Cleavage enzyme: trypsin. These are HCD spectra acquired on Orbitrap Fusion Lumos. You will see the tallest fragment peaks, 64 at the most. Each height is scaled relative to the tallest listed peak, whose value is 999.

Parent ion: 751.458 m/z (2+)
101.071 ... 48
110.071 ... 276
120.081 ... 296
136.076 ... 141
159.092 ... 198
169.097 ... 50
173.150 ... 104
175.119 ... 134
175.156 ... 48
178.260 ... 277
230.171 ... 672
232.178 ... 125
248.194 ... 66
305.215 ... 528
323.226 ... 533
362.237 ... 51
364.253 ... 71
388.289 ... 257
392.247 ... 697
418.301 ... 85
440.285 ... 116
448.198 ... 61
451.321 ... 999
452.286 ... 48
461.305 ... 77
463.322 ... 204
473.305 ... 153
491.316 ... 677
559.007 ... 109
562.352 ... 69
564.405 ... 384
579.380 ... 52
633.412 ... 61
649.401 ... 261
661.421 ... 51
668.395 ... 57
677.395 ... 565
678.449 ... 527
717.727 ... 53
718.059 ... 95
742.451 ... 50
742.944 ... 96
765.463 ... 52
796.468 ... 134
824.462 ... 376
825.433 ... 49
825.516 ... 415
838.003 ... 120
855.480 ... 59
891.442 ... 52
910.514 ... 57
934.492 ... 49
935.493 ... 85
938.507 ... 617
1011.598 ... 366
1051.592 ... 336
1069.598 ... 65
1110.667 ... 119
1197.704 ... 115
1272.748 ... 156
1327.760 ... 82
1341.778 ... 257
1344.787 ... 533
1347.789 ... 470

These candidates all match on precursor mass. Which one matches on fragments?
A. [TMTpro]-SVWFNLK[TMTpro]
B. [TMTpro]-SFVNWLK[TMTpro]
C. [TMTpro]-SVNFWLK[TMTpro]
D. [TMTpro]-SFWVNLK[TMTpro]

It is A, [TMTpro]-SVWFNLK[TMTpro]. For the b and y ions, the match counts are 12 for A, 6 for B, 8 for C and 8 for D.

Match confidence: 0.99
Peak labels:
y1 451.321
y2 564.405
y3 678.449
y4 825.516
y5 1011.598
y6 1110.667
b1 392.247
b2 491.316
b3 677.395
b4 824.462
b5 938.507
b6 1051.592
y3-NH3 661.421
b2-H2O 473.305
a1 364.253
a2 463.322
a3 649.401
a4 796.468
a5 910.514
precursor-H2O++ 742.451
precursor-NH3++ 742.944
internal WFN 448.198
imm(F) 120.081
imm(W) 159.092
whole tag 305.215